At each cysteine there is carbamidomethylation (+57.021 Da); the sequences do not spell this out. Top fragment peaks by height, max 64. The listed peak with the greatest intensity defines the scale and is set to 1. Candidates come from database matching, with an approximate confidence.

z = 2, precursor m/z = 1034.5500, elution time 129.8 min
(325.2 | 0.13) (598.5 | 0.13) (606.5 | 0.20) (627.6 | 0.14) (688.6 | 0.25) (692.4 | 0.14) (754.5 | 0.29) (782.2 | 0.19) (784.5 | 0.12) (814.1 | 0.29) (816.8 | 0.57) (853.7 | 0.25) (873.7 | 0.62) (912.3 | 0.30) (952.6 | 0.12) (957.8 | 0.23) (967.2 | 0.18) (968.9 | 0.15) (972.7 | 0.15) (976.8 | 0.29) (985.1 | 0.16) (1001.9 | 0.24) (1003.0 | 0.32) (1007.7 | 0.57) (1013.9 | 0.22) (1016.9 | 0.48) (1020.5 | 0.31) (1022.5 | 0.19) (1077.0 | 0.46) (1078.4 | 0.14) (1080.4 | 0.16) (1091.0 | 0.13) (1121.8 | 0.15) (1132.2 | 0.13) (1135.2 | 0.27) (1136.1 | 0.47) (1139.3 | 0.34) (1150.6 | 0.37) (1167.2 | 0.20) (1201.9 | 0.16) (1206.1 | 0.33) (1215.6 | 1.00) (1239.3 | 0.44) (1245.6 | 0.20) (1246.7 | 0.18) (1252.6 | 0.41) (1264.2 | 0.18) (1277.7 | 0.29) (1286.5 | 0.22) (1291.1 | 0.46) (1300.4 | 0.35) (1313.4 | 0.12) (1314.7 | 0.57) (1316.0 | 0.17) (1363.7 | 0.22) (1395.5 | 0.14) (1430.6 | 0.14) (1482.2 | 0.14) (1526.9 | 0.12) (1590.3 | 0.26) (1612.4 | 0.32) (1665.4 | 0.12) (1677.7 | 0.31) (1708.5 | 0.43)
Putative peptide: DLGQQIVVENVGGAGGTLGAGR, highly likely, 90%
Modified residues: none
Chemical formula: C86H146N28O31
Theoretical neutral mass: 2067.0709 Da
Mass error: +7.0 ppm
Neutral mass: 2067.085 Da
Residues whose order the peaks leave open: D1-Q5, I6-V7, E9-N10, G13-A14, G15-R22
Peak annotations:
| m/z | ion |
|---|---|
| 688.6 | y8 |
| 873.7 | y11 |
| 972.7 | y12 |
| 1215.6 | y14 |
| 1314.7 | y15 |
| 1526.9 | y17 |
| 754.5 | b7 |
| 853.7 | b8 |
| 1252.6 | b12 |
| 1078.4 | b10-H2O |
| 1363.7 | b14-NH3 |

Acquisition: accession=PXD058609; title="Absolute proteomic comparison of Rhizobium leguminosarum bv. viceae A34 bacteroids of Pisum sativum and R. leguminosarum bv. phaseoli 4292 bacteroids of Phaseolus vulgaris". Sample conditions: material: root nodule bacteroids. For digestion, trypsin was used. Fragmentation was carried out by CID, with LTQ Orbitrap as the instrument. Expect fragment mass errors of up to 0.5 m/z.